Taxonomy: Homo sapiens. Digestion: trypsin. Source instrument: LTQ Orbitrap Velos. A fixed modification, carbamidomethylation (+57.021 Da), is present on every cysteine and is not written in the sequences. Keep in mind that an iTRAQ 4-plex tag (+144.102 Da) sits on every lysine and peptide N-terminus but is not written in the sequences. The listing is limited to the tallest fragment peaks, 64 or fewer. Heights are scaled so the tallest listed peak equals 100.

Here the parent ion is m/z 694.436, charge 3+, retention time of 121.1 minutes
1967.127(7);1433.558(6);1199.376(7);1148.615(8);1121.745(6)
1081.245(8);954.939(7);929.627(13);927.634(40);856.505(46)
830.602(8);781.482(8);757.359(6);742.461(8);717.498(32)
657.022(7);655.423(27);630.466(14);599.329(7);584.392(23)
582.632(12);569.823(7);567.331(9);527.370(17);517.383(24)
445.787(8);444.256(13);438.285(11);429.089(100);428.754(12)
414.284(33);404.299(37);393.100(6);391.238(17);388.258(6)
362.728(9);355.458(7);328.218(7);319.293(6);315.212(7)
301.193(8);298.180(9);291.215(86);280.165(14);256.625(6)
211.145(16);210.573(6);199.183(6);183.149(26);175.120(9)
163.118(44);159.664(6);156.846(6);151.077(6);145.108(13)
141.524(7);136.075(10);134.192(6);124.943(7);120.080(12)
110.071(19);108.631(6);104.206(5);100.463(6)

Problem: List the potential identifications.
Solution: VAVLGASGGIGQPLSLLLK
ID confidence: 99%

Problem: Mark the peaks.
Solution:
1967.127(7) ?;1433.558(6) ?;1199.376(7) ?;1148.615(8) ?;1121.745(6) ?
1081.245(8) ?;954.939(7) ?;929.627(13) ?;927.634(40) y7;856.505(46) b9
830.602(8) ?;781.482(8) b8-H2O;757.359(6) ?;742.461(8) b7;717.498(32) y5
657.022(7) ?;655.423(27) b6;630.466(14) y4;599.329(7) ?;584.392(23) b5
582.632(12) ?;569.823(7) ?;567.331(9) ?;527.370(17) b4;517.383(24) y3
445.787(8) ?;444.256(13) ?;438.285(11) ?;429.089(100) ?;428.754(12) ?
414.284(33) b3;404.299(37) y2;393.100(6) ?;391.238(17) ?;388.258(6) ?
362.728(9) ?;355.458(7) ?;328.218(7) ?;319.293(6) ?;315.212(7) b2
301.193(8) ?;298.180(9) ?;291.215(86) y1;280.165(14) ?;256.625(6) ?
211.145(16) internal PL;210.573(6) ?;199.183(6) ?;183.149(26) internal PL-CO;175.120(9) ?
163.118(44) ?;159.664(6) ?;156.846(6) ?;151.077(6) ?;145.108(13) ?
141.524(7) ?;136.075(10) ?;134.192(6) ?;124.943(7) ?;120.080(12) ?
110.071(19) ?;108.631(6) ?;104.206(5) ?;100.463(6) ?

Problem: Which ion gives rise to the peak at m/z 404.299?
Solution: The peak at m/z 404.299 comes from y2, that is, the last 2 residues (LK), charge 1+.

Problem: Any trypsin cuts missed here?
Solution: Count: 0.